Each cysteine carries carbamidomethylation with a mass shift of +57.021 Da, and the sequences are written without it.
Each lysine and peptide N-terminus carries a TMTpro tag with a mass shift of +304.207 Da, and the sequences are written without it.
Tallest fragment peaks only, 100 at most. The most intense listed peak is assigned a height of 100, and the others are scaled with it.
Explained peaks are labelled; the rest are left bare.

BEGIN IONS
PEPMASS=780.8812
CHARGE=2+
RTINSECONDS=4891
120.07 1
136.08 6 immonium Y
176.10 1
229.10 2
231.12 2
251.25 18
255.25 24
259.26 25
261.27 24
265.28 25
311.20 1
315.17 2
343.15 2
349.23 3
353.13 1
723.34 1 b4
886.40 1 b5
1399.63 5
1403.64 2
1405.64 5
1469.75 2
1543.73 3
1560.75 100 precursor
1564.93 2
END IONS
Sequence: GNCSYLNCLR [0.60]

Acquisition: Source organism: Cricetulus griseus. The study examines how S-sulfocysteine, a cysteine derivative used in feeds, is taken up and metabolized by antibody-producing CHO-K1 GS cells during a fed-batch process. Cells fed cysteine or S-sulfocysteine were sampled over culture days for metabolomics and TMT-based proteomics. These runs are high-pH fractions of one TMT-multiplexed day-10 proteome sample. Sample conditions: run type: fraction series; strain: CHO-K1 GS; material: cells; extract: tryptic peptides, high pH reversed-phase fraction; fraction: fraction 3. Digestion: trypsin. The mass spectrometer was timsTOF Pro.